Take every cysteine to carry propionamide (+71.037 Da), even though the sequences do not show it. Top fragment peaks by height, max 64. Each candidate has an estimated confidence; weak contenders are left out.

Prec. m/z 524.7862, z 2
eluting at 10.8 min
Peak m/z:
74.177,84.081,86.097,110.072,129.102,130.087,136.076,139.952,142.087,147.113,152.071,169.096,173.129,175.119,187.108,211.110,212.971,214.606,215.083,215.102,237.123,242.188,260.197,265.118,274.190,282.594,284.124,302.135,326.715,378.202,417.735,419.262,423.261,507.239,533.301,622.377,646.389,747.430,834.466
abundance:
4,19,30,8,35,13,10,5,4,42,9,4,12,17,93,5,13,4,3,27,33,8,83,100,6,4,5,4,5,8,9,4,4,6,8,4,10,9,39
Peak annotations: 147.113 y1 +K | 419.262 y4 +SGK | 533.301 y5 +N | 646.389 y6 +L | 747.430 y7 +T | 834.466 y8 +S | 417.735 y8²⁺ | 215.102 b2 +DV | 302.135 b3 +S | 129.102 y1-H2O | 130.087 y1-NH3 | 284.124 b3-H2O | 187.108 a2 | 84.081 imm K-NH3 | 86.097 imm L/I
Top hit: DVSTLNSGKK (99%)
Modified residues: none | Chemical formula: C43H77N13O17 | Calculated monoisotopic mass: 1047.5560 Da | Precursor mass error: +1.7 ppm | Share of listed intensity explained: 49% | Cleavages seen: 6 of 9 | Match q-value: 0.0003 | Taxon: Bos taurus | Measured neutral mass: 1047.558 Da | Order taken from the database: D1-V2, S7-K9

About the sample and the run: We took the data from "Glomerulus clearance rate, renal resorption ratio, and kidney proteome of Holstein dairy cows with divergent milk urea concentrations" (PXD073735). Derived from Bos taurus. Experimental condition: strain: German Holstein; material: kidney cortex and medulla; medium: total mixed ration, 15% crude protein. Enzymatic digestion was performed using trypsin. Run on Q Exactive HF.